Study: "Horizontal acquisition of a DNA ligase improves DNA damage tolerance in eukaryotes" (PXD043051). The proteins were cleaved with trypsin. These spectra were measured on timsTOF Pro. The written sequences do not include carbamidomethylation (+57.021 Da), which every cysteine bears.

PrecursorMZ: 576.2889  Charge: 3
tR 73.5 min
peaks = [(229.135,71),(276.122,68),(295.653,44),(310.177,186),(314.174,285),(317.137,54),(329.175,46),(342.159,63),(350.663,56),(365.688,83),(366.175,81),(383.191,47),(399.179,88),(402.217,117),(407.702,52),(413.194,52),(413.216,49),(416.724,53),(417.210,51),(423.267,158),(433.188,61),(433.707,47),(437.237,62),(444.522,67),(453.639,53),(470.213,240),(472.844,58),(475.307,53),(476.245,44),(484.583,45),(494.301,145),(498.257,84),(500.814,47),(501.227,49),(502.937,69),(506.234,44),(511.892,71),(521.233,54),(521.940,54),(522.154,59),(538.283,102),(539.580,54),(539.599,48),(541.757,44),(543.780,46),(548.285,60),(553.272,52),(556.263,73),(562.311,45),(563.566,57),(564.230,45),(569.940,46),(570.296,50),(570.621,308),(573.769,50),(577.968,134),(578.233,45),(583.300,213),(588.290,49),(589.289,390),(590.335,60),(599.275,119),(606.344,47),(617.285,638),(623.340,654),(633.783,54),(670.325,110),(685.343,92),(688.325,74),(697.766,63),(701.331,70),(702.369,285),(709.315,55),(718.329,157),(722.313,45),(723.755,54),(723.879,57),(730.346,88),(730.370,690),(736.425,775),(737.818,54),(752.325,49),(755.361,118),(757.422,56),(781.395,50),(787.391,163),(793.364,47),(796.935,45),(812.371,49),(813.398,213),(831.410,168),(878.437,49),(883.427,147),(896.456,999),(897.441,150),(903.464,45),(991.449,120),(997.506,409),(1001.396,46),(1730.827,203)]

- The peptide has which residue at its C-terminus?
  K = lysine.

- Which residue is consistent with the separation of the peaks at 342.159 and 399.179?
  The spacing of 57.020 matches glycine (G), whose residue mass is 57.021.

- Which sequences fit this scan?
  FGHGAFLTCLEALYK - fairly confident

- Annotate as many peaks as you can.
  y2 +YK at 310.177 | y4 +AL at 494.301 | y5 +E at 623.340 | y6 +L at 736.425 | y7 +C at 896.456 | y8 +T at 997.506 | b3 +FGH at 342.159 | b4 +G at 399.179 | b5 +A at 470.213 | b6 +F at 617.285 | b7 +L at 730.370 | b7^2+ at 365.688 | b8 +T at 831.410 | b9 +C at 991.449 | y14-H2O^2+ at 781.395 | b6-H2O at 599.275 | a6 at 589.289 | a7 at 702.369 | prec-H2O^3+ at 570.296 | prec-NH3^3+ at 570.621 | int(LEA) at 314.174 | int(HGAF) at 413.194

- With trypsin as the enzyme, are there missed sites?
  It has none.

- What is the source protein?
  Uncharacterized protein (XAT740_LOCUS7328, A0A813YNW3, Adineta ricciae), residues 230 to 244; it is shared, with other genes numbering 11.

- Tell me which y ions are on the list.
  y2, y4, y5, y6, y7 and y8.

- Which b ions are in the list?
  b3, b4, b5, b6, b7, b8 and b9.